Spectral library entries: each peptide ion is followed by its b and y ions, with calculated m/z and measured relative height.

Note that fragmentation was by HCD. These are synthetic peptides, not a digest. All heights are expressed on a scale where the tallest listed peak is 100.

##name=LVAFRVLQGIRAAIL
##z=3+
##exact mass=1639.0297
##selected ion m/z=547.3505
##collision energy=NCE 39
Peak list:
#1 132.1019;7 <y1>
#2 213.1598;12 <b2>
#3 245.1860;2 <y2>
#4 284.1969;2 <b3>
#5 543.3613;3 <y5>
#6 587.3664;3 <b5>
#7 605.3931;3 <y11(2+)>
#8 627.3957;4 <b11(2+)>
#9 662.9142;2 <b12(2+)>
#10 678.9274;8 <y12(2+)>
#11 686.4348;1 <b6>
#12 698.4328;8 <b13(2+)>
#13 713.4669;7 <y7>
#14 714.4459;100 <y13(2+)>
#15 763.9801;22 <y14(2+)>
#16 841.5254;5 <y8>
#17 954.6095;5 <y9>
#18 1053.6779;4 <y10>

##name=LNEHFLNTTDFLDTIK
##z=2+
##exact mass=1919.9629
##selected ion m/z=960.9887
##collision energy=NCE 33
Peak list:
#1 147.1128;71 <y1>
#2 228.1343;31 <b2>
#3 260.1969;40 <y2>
#4 357.1768;15 <b3>
#5 361.2445;60 <y3>
#6 476.2715;54 <y4>
#7 485.2431;2 <b8(2+)>
#8 494.2358;94 <b4>
#9 535.7669;1 <b9(2+)>
#10 589.3555;25 <y5>
#11 593.2804;29 <b10(2+)>
#12 641.3042;100 <b5>
#13 666.8146;8 <b11(2+)>
#14 723.3566;2 <b12(2+)>
#15 736.4240;42 <y6>
#16 754.3882;47 <b6>
#17 780.8701;5 <b13(2+)>
#18 782.9039;34 <y13(2+)>
#19 831.3939;5 <b14(2+)>
#20 847.4252;6 <y14(2+)>
#21 851.4509;17 <y7>
#22 868.4312;22 <b7>
#23 887.9360;2 <b15(2+)>
#24 904.4467;7 <y15(2+)>
#25 952.4986;42 <y8>
#26 969.4789;9 <b8>
#27 1053.5463;25 <y9>
#28 1070.5265;4 <b9>
#29 1167.5892;46 <y10>
#30 1185.5535;29 <b10>
#31 1280.6732;51 <y11>
#32 1332.6219;18 <b11>
#33 1427.7417;40 <y12>
#34 1445.7059;7 <b12>
#35 1560.7329;8 <b13>
#36 1564.8005;5 <y13>
#37 1661.7805;4 <b14>
#38 1693.8431;1 <y14>

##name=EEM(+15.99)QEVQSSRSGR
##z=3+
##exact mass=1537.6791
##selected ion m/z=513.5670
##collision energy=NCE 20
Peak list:
#1 238.1404;1 <y4(2+)>
#2 259.0925;7 <b2>
#3 281.6564;6 <y5(2+)>
#4 325.1725;38 <y6(2+)>
#5 389.2017;71 <y7(2+)>
#6 406.1279;3 <b3>
#7 438.7359;88 <y8(2+)>
#8 503.2572;94 <y9(2+)>
#9 567.2865;100 <y10(2+)>
#10 640.8042;41 <y11(2+)>
#11 663.2290;1 <b5>
#12 705.3255;1 <y12(2+)>

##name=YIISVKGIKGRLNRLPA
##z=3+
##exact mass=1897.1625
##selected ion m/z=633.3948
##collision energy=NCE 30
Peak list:
#1 90.0550;10 <y1>
#2 187.1077;7 <y2>
#3 277.1547;100 <b2>
#4 390.2387;21 <b3>
#5 448.7749;1 <y8(2+)>
#6 477.2708;27 <b4>
#7 512.8223;13 <y9(2+)>
#8 569.3644;1 <y10(2+)>
#9 576.3392;1 <b5>
#10 597.8751;28 <y11(2+)>
#11 608.3823;1 <b11(2+)>
#12 661.9226;34 <y12(2+)>
#13 711.4568;14 <y13(2+)>
#14 754.9728;68 <y14(2+)>
#15 811.5148;100 <y15(2+)>
#16 839.5210;23 <y7>
#17 868.0569;5 <y16(2+)>
#18 874.5397;33 <b8>
#19 896.5425;13 <y8>
#20 1024.6375;35 <y9>
#21 1137.7214;26 <y10>

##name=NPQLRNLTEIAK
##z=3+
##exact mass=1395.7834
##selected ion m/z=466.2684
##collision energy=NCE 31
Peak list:
#1 147.1128;54 <y1>
#2 212.1030;5 <b2>
#3 218.1499;41 <y2>
#4 281.1658;4 <y5(2+)>
#5 305.1770;5 <b5(2+)>
#6 331.2340;25 <y3>
#7 337.7078;3 <y6(2+)>
#8 340.1616;4 <b3>
#9 418.7405;1 <b7(2+)>
#10 460.2766;40 <y4>
#11 472.7798;20 <y8(2+)>
#12 529.3218;100 <y9(2+)>
#13 561.3243;46 <y5>
#14 590.3276;4 <b10(2+)>
#15 593.3511;65 <y10(2+)>
#16 641.8775;54 <y11(2+)>
#17 674.4083;4 <y6>
#18 723.3896;4 <b6>
#19 1066.5640;6 <b9>

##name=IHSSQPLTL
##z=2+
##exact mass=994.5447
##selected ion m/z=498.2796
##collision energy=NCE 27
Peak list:
#1 132.1019;17 <y1>
#2 233.1496;72 <y2>
#3 251.1503;23 <b2>
#4 277.1401;8 <b5(2+)>
#5 325.6665;40 <b6(2+)>
#6 338.1823;6 <b3>
#7 382.2085;7 <b7(2+)>
#8 425.2143;2 <b4>
#9 432.7323;47 <b8(2+)>
#10 443.2864;12 <y4>
#11 553.2729;100 <b5>
#12 650.3256;8 <b6>
#13 745.4091;6 <y7>
#14 763.4097;35 <b7>
#15 864.4574;7 <b8>

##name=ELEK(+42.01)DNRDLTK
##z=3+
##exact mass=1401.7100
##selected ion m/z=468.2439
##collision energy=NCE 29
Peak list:
#1 147.1128;22 <y1>
#2 243.1339;4 <b2>
#3 248.1605;14 <y2>
#4 316.6899;2 <y5(2+)>
#5 361.2445;12 <y3>
#6 373.7114;45 <y6(2+)>
#7 386.1796;4 <b6(2+)>
#8 431.2249;56 <y7(2+)>
#9 476.2715;3 <y4>
#10 516.2776;77 <y8(2+)>
#11 580.7990;100 <y9(2+)>
#12 637.3409;10 <y10(2+)>
#13 746.4155;4 <y6>
#14 861.4424;5 <y7>

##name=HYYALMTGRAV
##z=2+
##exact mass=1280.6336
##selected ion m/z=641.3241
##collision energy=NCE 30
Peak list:
#1 301.1295;79 <b2>
#2 402.2459;3 <y4>
#3 464.1928;13 <b3>
#4 503.2936;7 <y5>
#5 535.2300;8 <b4>
#6 547.2660;4 <b9(2+)>
#7 582.7845;3 <b10(2+)>
#8 634.3341;17 <y6>
#9 648.3140;6 <b5>
#10 747.4182;16 <y7>
#11 779.3545;2 <b6>
#12 818.4553;34 <y8>
#13 880.4022;2 <b7>
#14 981.5186;100 <y9>
#15 1144.5819;43 <y10>

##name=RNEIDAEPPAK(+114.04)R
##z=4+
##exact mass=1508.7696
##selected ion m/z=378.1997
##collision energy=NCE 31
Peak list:
#1 175.1190;9 <y1>
#2 271.1513;21 <b2>
#3 293.1770;30 <y4(2+)>
#4 341.7034;85 <y5(2+)>
#5 350.1747;1 <b6(2+)>
#6 400.1939;100 <b3>
#7 417.2568;4 <y2>
#8 488.2939;14 <y3>
#9 513.2780;9 <b4>
#10 585.3467;77 <y4>
#11 628.3049;27 <b5>
#12 682.3995;49 <y5>
#13 699.3420;10 <b6>
#14 828.3846;3 <b7>

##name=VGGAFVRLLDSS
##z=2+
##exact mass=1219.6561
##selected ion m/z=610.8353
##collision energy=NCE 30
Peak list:
#1 106.0499;10 <y1>
#2 157.0972;42 <b2>
#3 193.0819;37 <y2>
#4 214.1186;50 <b3>
#5 285.1557;31 <b4>
#6 308.1089;12 <y3>
#7 400.7425;6 <b8(2+)>
#8 432.2242;13 <b5>
#9 468.7611;4 <y8(2+)>
#10 514.7980;11 <b10(2+)>
#11 531.2925;7 <b6>
#12 687.3937;15 <b7>
#13 690.3781;39 <y6>
#14 789.4465;57 <y7>
#15 800.4777;17 <b8>
#16 913.5618;40 <b9>
#17 936.5149;88 <y8>
#18 1007.5520;13 <y9>
#19 1028.5887;43 <b10>
#20 1064.5735;51 <y10>
#21 1115.6207;5 <b11>
#22 1121.5950;100 <y11>

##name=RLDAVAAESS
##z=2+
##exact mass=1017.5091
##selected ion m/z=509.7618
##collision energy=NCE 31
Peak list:
#1 106.0499;21 <y1>
#2 193.0819;57 <y2>
#3 313.6847;14 <b6(2+)>
#4 322.1245;3 <y3>
#5 349.2032;12 <b7(2+)>
#6 385.2194;6 <b3>
#7 413.7245;5 <b8(2+)>
#8 456.2565;6 <b4>
#9 457.2405;8 <b9(2+)>
#10 555.3250;34 <b5>
#11 626.3621;62 <b6>
#12 697.3992;69 <b7>
#13 826.4418;100 <b8>
#14 913.4738;8 <b9>

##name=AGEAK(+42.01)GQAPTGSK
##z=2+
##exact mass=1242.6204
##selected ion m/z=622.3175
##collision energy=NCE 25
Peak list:
#1 129.0659;5 <b2>
#2 147.1128;4 <y1>
#3 234.1448;3 <y2>
#4 258.1085;16 <b3>
#5 291.1663;7 <y3>
#6 329.1456;18 <b4>
#7 392.2140;3 <y4>
#8 458.2484;10 <y9(2+)>
#9 489.2667;43 <y5>
#10 493.7669;25 <y10(2+)>
#11 499.2511;36 <b5>
#12 556.2726;5 <b6>
#13 558.2882;7 <y11(2+)>
#14 560.3038;29 <y6>
#15 586.7990;7 <y12(2+)>
#16 684.3311;11 <b7>
#17 688.3624;10 <y7>
#18 745.3839;100 <y8>
#19 755.3682;18 <b8>
#20 915.4894;26 <y9>
#21 953.4687;3 <b10>
#22 986.5266;13 <y10>
#23 1010.4902;1 <b11>
#24 1097.5222;2 <b12>

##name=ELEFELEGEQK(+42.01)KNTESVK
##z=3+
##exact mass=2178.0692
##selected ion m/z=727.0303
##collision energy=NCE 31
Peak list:
#1 147.1128;21 <y1>
#2 243.1339;41 <b2>
#3 246.1812;9 <y2>
#4 333.2133;20 <y3>
#5 372.1765;14 <b3>
#6 462.2558;7 <y4>
#7 488.2771;2 <y8(2+)>
#8 519.2449;8 <b4>
#9 552.3064;6 <y9(2+)>
#10 563.3035;9 <y5>
#11 616.8277;5 <y10(2+)>
#12 645.3384;77 <y11(2+)>
#13 648.2875;4 <b5>
#14 677.3464;24 <y6>
#15 709.8597;59 <y12(2+)>
#16 766.4017;100 <y13(2+)>
#17 805.4414;23 <y7>
#18 830.9230;70 <y14(2+)>
#19 904.4573;70 <y15(2+)>
#20 968.9786;42 <y16(2+)>
#21 975.5469;16 <y8>
#22 1025.5206;2 <y17(2+)>
#23 1103.6055;11 <y9>
#24 1232.6481;4 <y10>
#25 1289.6696;19 <y11>
#26 1418.7122;9 <y12>
#27 1531.7963;4 <y13>

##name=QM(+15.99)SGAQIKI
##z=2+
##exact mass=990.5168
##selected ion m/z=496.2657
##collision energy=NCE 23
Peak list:
#1 132.1019;28 <y1>
#2 260.1969;100 <y2>
#3 276.1013;23 <b2>
#4 358.7187;7 <y7(2+)>
#5 363.1333;3 <b3>
#6 373.2809;29 <y3>
#7 430.7184;17 <b8(2+)>
#8 432.2364;5 <y8(2+)>
#9 491.1919;11 <b5>
#10 501.3395;34 <y4>
#11 572.3766;12 <y5>
#12 619.2504;11 <b6>
#13 629.3981;29 <y6>
#14 716.4301;91 <y7>
#15 732.3345;31 <b7>
#16 863.4655;6 <y8>